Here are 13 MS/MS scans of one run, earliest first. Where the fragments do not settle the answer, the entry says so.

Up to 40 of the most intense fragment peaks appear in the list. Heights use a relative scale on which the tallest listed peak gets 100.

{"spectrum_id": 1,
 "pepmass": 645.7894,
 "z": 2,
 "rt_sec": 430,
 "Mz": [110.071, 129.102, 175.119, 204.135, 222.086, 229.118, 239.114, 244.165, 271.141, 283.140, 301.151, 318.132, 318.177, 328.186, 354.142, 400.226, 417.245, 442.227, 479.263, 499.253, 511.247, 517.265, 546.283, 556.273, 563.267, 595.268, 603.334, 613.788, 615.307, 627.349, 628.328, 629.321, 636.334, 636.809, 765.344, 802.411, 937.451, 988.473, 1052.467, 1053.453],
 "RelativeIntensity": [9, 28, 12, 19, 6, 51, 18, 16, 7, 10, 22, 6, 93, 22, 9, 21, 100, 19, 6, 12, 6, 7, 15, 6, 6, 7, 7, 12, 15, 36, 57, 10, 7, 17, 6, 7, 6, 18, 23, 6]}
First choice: THDATAM[Oxidation]TAAER [fairly high]
Modifications: oxidation on M7
Elemental formula: C50H83N17O21S
Error: -2.1 ppm
Protein: Type II and III secretion system protein (Amuc_1638, B2UM14)
Explained peaks: [(175.119, "y1"), (937.451, "y9"), (1052.467, "y10"), (595.268, "y11++"), (239.114, "b2"), (354.142, "b3"), (802.411, "y8-CH4SO"), (988.473, "y10-CH4SO"), (563.267, "y11-CH4SO++"), (110.071, "immonium H")]

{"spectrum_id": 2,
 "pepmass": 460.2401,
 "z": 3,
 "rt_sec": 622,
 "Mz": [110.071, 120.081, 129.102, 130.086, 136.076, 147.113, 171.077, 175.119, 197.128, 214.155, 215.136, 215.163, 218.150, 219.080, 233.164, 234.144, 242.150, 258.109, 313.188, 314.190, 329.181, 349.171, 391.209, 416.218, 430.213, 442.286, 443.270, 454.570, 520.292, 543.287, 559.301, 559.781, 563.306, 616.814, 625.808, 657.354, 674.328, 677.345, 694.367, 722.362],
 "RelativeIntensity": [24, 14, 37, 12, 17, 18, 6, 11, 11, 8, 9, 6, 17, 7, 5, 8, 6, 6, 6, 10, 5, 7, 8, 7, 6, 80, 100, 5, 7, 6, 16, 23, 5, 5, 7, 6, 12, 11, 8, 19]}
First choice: SRFPAYHMNKK [high]
Modifications: none
Elemental formula: C62H95N19O15S
Error: +0.6 ppm
Protein: MmcQ/YjbR family DNA-binding protein (Amuc_0880, B2UQH8)
Explained peaks: [(147.113, "y1"), (520.292, "y4"), (657.354, "y5"), (329.181, "y5++"), (391.209, "b3"), (559.301, "b5"), (722.362, "b6"), (430.213, "b7++"), (129.102, "y1-H2O"), (130.086, "y1-NH3"), (559.781, "y9-NH3++"), (694.367, "a6"), (454.570, "p-NH3+++"), (110.071, "immonium H"), (120.081, "immonium F"), (136.076, "immonium Y")]

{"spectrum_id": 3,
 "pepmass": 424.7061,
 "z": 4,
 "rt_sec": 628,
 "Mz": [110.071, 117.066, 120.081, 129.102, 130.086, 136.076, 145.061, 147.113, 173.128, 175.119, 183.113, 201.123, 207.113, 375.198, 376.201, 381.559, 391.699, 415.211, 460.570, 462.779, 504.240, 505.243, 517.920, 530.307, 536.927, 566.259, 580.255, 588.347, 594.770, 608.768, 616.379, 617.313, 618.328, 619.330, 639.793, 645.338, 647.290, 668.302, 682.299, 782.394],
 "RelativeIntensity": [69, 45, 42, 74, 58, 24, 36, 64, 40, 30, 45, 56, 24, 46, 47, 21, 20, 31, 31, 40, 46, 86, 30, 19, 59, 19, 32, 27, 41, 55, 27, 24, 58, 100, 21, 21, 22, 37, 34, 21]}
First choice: SGGDNRPMVHDHFVK [high]
Modifications: none
Elemental formula: C72H110N24O22S
Error: +0.3 ppm
Protein: Putative lipoprotein (Amuc_2001, B2UP41)
Explained peaks: [(147.113, "y1"), (530.307, "y4"), (645.338, "y5"), (782.394, "y6"), (391.699, "y6++"), (460.570, "y11+++"), (517.920, "y13+++"), (536.927, "y14+++"), (145.061, "b2"), (129.102, "y1-H2O"), (130.086, "y1-NH3"), (117.066, "a2"), (580.255, "internal-PMVHD"), (110.071, "immonium H"), (120.081, "immonium F")]

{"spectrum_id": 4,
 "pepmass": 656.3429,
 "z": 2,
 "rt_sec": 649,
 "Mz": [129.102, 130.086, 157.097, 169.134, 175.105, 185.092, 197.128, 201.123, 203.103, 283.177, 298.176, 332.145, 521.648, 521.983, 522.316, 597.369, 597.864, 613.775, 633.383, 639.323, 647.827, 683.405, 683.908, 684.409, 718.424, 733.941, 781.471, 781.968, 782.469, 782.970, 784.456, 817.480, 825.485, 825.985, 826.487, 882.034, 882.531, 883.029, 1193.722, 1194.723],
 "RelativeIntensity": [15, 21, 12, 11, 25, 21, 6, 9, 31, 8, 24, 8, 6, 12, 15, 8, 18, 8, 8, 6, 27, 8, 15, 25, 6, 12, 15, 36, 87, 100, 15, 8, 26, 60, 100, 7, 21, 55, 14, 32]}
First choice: NGPRAEEIAQAR [low]
Explained peaks: [(647.827, "p-NH3++")]

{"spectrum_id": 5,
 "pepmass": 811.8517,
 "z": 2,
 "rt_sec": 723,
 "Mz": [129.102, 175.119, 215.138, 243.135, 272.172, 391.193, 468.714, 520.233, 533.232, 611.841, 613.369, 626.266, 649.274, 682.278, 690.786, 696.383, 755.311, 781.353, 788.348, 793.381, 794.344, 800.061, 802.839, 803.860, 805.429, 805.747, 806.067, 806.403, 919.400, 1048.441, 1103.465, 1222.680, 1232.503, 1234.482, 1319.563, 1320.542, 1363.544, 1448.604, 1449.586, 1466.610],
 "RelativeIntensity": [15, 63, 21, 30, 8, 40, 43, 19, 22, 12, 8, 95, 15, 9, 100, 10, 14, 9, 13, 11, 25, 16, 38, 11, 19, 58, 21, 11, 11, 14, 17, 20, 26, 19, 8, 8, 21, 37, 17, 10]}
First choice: IEEGEEMREESER [high]
Modifications: none
Elemental formula: C63H103N19O29S
Error: -0.1 ppm
Protein: ATP synthase subunit b (atpF, B2UNX8)
Explained peaks: [(175.119, "y1"), (391.193, "y3"), (520.233, "y4"), (649.274, "y5"), (468.714, "y7++"), (533.232, "y8++"), (626.266, "y10++"), (690.786, "y11++"), (755.311, "y12++"), (243.135, "b2"), (1103.465, "b9"), (1232.503, "b10"), (1319.563, "b11"), (1448.604, "b12"), (788.348, "y6-NH3"), (919.400, "y7-NH3"), (1048.441, "y8-NH3"), (1234.482, "y10-NH3"), (1363.544, "y11-NH3"), (682.278, "y11-NH3++"), (215.138, "a2"), (802.839, "p-H2O++")]

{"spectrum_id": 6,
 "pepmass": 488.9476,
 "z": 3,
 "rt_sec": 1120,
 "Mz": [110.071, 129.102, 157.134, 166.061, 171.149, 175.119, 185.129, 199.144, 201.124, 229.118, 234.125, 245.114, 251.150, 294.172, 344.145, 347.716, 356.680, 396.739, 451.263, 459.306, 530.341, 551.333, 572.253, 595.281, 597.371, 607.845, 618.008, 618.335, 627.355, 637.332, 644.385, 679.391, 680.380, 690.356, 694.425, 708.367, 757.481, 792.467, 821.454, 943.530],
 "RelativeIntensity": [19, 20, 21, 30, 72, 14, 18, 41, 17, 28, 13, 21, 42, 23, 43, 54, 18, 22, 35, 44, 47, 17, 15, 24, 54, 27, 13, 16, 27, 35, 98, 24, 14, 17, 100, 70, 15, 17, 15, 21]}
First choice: IHSAIDALNAGVRK [high]
Modifications: none
Elemental formula: C63H109N21O19
Error: +0.1 ppm
Protein: Acetylglutamate kinase (argB, B2URE3)
Explained peaks: [(459.306, "y4"), (530.341, "y5"), (644.385, "y6"), (757.481, "y7"), (943.530, "y9"), (607.845, "y12++"), (251.150, "b2"), (637.332, "b6"), (708.367, "b7"), (821.454, "b8"), (129.102, "y1-H2O"), (627.355, "y6-NH3"), (690.356, "b7-H2O"), (110.071, "immonium H")]

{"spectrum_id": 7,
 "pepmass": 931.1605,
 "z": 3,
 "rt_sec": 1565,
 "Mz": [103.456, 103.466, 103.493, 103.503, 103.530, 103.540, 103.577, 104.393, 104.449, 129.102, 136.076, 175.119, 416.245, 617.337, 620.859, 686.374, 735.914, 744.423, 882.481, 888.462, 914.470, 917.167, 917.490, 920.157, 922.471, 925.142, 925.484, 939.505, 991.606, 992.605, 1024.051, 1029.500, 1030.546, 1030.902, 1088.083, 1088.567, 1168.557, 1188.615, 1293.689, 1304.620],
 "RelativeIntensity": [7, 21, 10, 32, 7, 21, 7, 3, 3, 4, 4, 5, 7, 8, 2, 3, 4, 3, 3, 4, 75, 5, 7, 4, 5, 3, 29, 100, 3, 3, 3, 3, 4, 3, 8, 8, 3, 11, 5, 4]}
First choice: KMRPLRPHIQMVFQDPAESLNQR [fairly high]
Modifications: none
Elemental formula: C121H199N39O33S2
Error: +2.2 ppm
Protein: Oligopeptide/dipeptide ABC transporter, ATPase subunit (Amuc_1851, B2UN54)
Explained peaks: [(175.119, "y1"), (617.337, "y5"), (914.470, "y8"), (1029.500, "y9"), (1304.620, "y11"), (1188.615, "y20++"), (888.462, "y22+++"), (416.245, "b3"), (744.423, "b12++"), (939.505, "b15++"), (620.859, "b10-NH3++"), (686.374, "b11-NH3++"), (735.914, "b12-NH3++"), (925.484, "p-NH3+++")]

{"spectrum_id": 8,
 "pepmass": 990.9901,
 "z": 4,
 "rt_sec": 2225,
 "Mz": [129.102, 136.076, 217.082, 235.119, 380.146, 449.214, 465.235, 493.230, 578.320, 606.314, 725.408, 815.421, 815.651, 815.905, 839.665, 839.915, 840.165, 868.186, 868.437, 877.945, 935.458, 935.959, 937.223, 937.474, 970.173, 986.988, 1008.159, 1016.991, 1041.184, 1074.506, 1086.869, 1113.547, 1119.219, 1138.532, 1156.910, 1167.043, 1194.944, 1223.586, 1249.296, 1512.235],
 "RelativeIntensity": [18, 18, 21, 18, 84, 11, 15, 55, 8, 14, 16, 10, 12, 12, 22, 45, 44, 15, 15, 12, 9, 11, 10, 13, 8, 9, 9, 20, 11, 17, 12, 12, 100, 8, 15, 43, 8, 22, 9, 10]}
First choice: SEYILPHVDGYLKLGQDYDCSDIHLAVNSRPTWR [fairly high]
Modifications: none
Elemental formula: C177H266N48O54S
Error: +1.2 ppm
Protein: Twitching motility protein (Amuc_0165, B2ULW5)
Explained peaks: [(725.408, "y12++"), (877.945, "y15++"), (935.458, "y16++"), (1016.991, "y17++"), (1074.506, "y18++"), (1138.532, "y19++"), (1167.043, "y20++"), (1223.586, "y21++"), (1008.159, "y26+++"), (1041.184, "y27+++"), (1086.869, "y28+++"), (1119.219, "y29+++"), (1156.910, "y30+++"), (217.082, "b2"), (380.146, "b3"), (493.230, "b4"), (606.314, "b5"), (465.235, "a4"), (578.320, "a5"), (235.119, "internal-PH"), (449.214, "internal-PHVD"), (136.076, "immonium Y"), (935.959, "y16++ isotope")]

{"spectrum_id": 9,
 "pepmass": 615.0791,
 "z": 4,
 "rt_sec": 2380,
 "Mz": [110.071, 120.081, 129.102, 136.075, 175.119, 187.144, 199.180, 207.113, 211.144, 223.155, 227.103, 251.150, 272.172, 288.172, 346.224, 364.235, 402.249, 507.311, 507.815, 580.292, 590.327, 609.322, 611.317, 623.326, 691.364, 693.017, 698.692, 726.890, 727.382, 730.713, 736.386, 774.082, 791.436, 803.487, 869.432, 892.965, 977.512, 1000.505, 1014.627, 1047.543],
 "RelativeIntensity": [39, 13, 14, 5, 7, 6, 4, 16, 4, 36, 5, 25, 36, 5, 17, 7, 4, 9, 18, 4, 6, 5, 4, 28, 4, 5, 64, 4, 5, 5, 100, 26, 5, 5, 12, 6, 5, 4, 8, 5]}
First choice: HILPEIPFREVMGFSERFPR [fairly high]
Modifications: none
Elemental formula: C114H173N31O28S
Error: +3.5 ppm
Protein: phosphoglycolate phosphatase (Amuc_0179, B2ULX9)
Explained peaks: [(175.119, "y1"), (272.172, "y2"), (288.172, "y4++"), (623.326, "y15+++"), (1047.543, "y17++"), (698.692, "y17+++"), (736.386, "y18+++"), (774.082, "y19+++"), (251.150, "b2"), (364.235, "b3"), (590.327, "b5"), (869.432, "y14-NH3++"), (346.224, "b3-H2O"), (223.155, "a2"), (211.144, "internal-LP"), (227.103, "internal-PE"), (110.071, "immonium H"), (120.081, "immonium F")]

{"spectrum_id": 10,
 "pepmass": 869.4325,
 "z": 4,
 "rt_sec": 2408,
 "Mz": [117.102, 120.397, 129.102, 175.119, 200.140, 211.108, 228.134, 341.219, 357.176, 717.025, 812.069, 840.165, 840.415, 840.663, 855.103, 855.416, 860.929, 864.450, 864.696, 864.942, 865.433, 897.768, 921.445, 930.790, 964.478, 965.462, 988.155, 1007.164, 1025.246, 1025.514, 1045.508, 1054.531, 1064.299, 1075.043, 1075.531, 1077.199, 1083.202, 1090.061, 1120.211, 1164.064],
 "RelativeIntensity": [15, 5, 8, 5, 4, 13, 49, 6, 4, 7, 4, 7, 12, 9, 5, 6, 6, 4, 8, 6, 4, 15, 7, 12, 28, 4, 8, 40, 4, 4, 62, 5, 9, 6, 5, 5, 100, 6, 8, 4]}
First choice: VQLDGATVQEAVDYLRSQARTHDATAMTAAER [fairly high]
Modifications: none
Elemental formula: C144H236N46O52S
Error: +1.5 ppm
Protein: Type II and III secretion system protein (Amuc_1638, B2UM14)
Explained peaks: [(175.119, "y1"), (921.445, "y9"), (1075.043, "y19++"), (717.025, "y19+++"), (812.069, "y22+++"), (897.768, "y24+++"), (930.790, "y25+++"), (964.478, "y26+++"), (988.155, "y27+++"), (1007.164, "y28+++"), (1045.508, "y29+++"), (1083.202, "y30+++"), (228.134, "b2"), (341.219, "b3"), (211.108, "b2-NH3"), (200.140, "a2"), (864.942, "p-H2O++++"), (357.176, "internal-QLD")]

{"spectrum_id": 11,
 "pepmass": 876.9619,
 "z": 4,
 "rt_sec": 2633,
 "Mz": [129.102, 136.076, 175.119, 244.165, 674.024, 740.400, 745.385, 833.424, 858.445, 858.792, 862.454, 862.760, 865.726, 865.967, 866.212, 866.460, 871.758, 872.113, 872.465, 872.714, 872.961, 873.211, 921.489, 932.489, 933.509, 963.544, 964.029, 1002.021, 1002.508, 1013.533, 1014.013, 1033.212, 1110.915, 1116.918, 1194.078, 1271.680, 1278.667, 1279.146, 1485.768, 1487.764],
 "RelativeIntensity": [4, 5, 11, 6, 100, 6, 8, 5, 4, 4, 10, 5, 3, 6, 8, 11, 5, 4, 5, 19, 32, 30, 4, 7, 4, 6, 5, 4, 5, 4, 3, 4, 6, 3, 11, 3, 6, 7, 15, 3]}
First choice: RVGGATYQVPLEVDPARSESLAMRWIVNYAR [fairly high]
Modifications: none
Elemental formula: C155H246N46O45S
Error: +2.5 ppm
Protein: Small ribosomal subunit protein uS7 (rpsG, B2UMU3)
Explained peaks: [(175.119, "y1"), (921.489, "y7"), (740.400, "y12++"), (674.024, "y17+++"), (745.385, "y19+++"), (858.445, "y22+++"), (1116.918, "y30+++"), (833.424, "b8"), (932.489, "b9"), (1271.680, "b12"), (1485.768, "b14"), (1013.533, "b19++"), (1110.915, "b30+++"), (1002.021, "y17-NH3++"), (1278.667, "y22-NH3++"), (872.465, "p-H2O++++"), (872.714, "p-NH3++++"), (136.076, "immonium Y"), (872.961, "p-NH3++++ isotope"), (873.211, "p-NH3++++ 2nd isotope")]

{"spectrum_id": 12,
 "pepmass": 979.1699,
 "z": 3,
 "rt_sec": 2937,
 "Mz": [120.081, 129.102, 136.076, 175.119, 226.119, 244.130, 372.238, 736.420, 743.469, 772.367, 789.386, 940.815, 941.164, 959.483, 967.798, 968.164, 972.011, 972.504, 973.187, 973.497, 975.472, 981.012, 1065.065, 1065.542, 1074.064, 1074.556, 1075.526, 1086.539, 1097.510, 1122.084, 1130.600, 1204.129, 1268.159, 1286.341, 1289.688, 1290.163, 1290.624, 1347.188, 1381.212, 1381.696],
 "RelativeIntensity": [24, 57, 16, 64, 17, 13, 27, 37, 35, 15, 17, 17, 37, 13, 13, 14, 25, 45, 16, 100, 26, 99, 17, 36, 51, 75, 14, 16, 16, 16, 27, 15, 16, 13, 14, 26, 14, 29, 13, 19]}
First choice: DKNGNFIWPGYGDNMRVLDWILRR [fairly high]
Modifications: none
Elemental formula: C133H199N39O35S
Error: +5.7 ppm
Protein: Phosphoenolpyruvate carboxykinase [GTP] (pckG, B2URF0)
Explained peaks: [(175.119, "y1"), (743.469, "y5"), (372.238, "y5++"), (736.420, "y11++"), (981.012, "y16++"), (1074.064, "y17++"), (1130.600, "y18++"), (1204.129, "y19++"), (244.130, "b2"), (789.386, "b7"), (975.472, "b8"), (972.011, "y16-H2O++"), (972.504, "y16-NH3++"), (1065.542, "y17-NH3++"), (1122.084, "y18-NH3++"), (226.119, "b2-H2O"), (772.367, "b7-NH3"), (973.497, "p-NH3+++"), (120.081, "immonium F"), (136.076, "immonium Y")]

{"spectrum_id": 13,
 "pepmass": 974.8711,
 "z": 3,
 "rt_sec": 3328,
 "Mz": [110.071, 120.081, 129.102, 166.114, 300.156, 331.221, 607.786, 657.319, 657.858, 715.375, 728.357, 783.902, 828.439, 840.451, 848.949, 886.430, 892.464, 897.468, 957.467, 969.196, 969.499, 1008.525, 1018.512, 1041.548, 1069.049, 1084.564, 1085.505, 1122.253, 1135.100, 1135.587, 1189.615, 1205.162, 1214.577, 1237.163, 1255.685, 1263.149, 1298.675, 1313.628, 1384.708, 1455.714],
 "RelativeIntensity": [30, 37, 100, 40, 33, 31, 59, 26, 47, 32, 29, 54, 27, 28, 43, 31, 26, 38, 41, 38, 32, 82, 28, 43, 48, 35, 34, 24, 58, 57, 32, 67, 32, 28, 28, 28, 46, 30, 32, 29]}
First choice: EGLLTPDLQKALADLQSVQKELAQASR [low]
Explained peaks: [(1205.162, "y22++"), (1255.685, "y23++"), (300.156, "b3"), (969.196, "p-NH3+++")]

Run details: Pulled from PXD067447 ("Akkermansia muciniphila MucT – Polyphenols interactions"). Sample organism: Akkermansia muciniphila ATCC BAA-835. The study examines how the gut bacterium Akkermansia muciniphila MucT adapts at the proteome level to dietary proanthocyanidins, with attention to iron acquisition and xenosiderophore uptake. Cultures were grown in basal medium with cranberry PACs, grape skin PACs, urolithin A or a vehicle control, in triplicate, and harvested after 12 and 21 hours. Recorded for this sample: strain: MucT (ATCC BAA-835); material: cells; medium: basal medium; treatment: vehicle control; time: 12 h. The protein sample was treated with trypsin for digestion. These are HCD spectra acquired on Orbitrap Exploris 480.